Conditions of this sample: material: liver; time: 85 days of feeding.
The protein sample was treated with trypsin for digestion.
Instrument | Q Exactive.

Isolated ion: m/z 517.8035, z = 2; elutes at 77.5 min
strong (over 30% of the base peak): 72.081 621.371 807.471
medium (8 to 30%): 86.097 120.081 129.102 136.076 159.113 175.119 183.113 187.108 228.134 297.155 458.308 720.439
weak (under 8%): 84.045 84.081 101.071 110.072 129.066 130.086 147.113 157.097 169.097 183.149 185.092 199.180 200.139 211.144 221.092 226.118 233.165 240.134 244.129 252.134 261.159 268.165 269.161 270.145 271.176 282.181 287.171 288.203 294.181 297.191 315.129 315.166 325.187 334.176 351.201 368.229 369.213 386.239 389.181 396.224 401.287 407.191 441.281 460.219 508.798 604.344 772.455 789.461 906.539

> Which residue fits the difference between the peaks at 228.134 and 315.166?
Gap: 87.032 | Match: serine (S) | Residue mass: 87.032

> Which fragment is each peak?
72.081 (imm V), 86.097 (imm L/I), 101.071 (a2), 129.066 (b2), 129.102 (internal GV-CO), 136.076 (imm Y), 157.097 (internal GV), 159.113 (internal VS-CO), 169.097 (internal VS-H2O), 175.119 (y1), 187.108 (internal VS), 200.139 (a3), 221.092 (internal YG), 226.118 (internal GVS-H2O), 228.134 (b3), 244.129 (internal GVS), 271.176 (y2-NH3), 287.171 (a4), 288.203 (y2), 297.155 (b4-H2O), 315.166 (b4), 334.176 (internal YGI), 396.224 (b5-H2O), 401.287 (y3), 407.191 (internal SVYG), 441.281 (y4-NH3), 458.308 (y4), 508.798 (prec-H2O++), 604.344 (y5-NH3), 621.371 (y5), 720.439 (y6), 789.461 (y7-H2O), 807.471 (y7), 906.539 (y8)

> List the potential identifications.
1) AGVSVYGIIR - 99%

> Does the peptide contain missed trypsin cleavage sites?
No missed sites.

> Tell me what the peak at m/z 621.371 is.
The signal at m/z 621.371 is annotated y5: the last 5 residues (YGIIR), charge 1+.

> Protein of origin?
Carboxymethylenebutenolidase homolog (A0A8C4I0F4), residues 150 to 159; the same sequence is also encoded elsewhere (other genes: 1).